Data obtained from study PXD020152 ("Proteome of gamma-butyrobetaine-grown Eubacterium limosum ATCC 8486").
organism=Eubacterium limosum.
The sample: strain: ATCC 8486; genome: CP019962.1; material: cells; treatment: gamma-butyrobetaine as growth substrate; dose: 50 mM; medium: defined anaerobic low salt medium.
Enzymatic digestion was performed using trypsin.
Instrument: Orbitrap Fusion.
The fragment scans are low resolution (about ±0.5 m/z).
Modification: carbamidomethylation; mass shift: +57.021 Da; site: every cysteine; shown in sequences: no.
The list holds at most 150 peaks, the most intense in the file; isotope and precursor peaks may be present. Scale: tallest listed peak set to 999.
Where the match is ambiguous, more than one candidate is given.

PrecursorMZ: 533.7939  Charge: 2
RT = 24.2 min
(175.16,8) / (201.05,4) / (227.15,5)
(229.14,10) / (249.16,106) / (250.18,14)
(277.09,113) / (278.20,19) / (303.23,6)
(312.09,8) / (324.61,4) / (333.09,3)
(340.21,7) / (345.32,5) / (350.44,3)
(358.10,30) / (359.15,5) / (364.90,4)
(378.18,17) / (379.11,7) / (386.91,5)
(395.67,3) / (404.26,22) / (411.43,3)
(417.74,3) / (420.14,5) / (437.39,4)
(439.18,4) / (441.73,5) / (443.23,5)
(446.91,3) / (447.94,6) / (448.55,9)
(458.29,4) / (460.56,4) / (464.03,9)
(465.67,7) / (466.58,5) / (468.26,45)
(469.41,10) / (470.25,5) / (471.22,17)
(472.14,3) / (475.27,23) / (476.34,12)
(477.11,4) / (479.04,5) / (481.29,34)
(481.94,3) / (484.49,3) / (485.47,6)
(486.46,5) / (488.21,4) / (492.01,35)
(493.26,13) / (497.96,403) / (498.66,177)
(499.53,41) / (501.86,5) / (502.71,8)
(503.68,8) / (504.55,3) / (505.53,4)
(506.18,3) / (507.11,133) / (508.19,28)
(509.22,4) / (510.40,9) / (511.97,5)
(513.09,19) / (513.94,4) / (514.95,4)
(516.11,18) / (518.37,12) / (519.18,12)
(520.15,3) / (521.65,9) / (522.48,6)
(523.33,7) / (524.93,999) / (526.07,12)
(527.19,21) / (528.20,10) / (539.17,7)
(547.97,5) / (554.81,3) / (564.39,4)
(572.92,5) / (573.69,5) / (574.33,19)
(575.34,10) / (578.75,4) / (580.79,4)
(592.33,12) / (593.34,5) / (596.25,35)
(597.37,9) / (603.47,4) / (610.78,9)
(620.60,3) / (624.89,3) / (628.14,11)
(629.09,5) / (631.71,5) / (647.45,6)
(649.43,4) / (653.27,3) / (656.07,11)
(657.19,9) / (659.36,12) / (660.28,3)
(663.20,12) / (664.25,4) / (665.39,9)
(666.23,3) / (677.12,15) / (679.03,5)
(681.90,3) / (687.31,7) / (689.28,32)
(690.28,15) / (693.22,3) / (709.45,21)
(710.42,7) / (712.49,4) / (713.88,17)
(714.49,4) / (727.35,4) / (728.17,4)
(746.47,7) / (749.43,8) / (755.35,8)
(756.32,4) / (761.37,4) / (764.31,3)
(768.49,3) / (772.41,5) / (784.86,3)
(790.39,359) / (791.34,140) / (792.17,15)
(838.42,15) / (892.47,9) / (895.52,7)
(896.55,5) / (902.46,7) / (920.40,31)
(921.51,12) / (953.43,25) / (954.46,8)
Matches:
1. IYTDVATGVK	99%
PTMs: none; Molecular formula: C48H79N11O16; Bonds covered: 6 of 9; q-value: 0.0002; Order taken from the database: D4-V5, T7-V9
Peak assignments: 249.16 = a2; 277.09 = b2; 404.26 = y4; 468.26 = y9-18(2+); 475.27 = y5; 524.93 = p-18(2+); 689.28 = y7; 690.28 = y7 iso1; 790.39 = y8; 791.34 = y8 iso1; 920.40 = b9; 921.51 = b9 iso1; 953.43 = y9; 954.46 = y9 iso1